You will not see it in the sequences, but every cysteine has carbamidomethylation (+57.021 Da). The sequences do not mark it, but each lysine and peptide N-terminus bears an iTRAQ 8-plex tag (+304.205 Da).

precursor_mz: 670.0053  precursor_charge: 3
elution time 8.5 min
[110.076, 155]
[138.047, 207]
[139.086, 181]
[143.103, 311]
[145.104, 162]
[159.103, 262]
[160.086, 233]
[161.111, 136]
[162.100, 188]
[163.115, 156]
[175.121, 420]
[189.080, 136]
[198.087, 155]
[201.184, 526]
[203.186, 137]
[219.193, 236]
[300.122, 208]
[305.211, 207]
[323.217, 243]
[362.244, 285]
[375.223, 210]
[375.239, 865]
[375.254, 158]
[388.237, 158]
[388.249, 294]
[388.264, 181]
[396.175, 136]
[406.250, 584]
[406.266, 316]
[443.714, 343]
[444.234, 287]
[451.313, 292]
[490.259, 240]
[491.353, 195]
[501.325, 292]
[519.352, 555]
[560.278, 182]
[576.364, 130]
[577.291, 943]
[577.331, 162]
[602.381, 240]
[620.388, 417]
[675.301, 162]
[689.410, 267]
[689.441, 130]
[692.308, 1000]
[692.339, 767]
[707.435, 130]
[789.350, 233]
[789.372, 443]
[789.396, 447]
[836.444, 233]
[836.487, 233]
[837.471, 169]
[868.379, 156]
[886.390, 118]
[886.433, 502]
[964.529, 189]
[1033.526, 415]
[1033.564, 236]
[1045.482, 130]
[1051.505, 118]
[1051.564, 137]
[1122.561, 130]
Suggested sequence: TITSEQSAPPN[Deamidated]SN[Deamidated]SIR
Probability correct: 98%
Modified residues: deamidation on N11 and deamidation on N13
Elemental formula: C76[13C]7H138N23[15N]O33
Backbone bonds with an ion: 14 of 15
From protein: Peroxidase (Ahy_A04g020871, A0A445DIR8)
Residues: 94-109
Organism: Arachis hypogaea
Precursor neutral mass: 2006.994 Da
Stretches of unproven order: S14-I15
Identified fragments: 175.12 y1; 300.12 internal PN[Deamidated]S; 375.24 y3; 406.27 b1; 443.71 y8^2; 490.26 y4; 491.35 a2; 501.33 b2-18; 519.35 b2; 560.28 y5-17; 577.29 y5; 602.38 b3-18; 620.39 b3; 675.30 y6-17; 689.41 b4-18; 692.31 y6; 707.44 b4; 789.37 y7; 836.49 b5; 886.43 y8; 964.53 b6; 1033.56 b7-18; 1051.56 b7

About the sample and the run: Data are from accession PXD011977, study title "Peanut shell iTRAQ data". The sample material stems from Arachis hypogaea. Experimental condition: run type: fraction series; material: shell; extract: high-pH reversed-phase peptide fraction; itraq channels: mixed treatment conditions. Digested with trypsin. Acquisition instrument: TripleTOF 5600.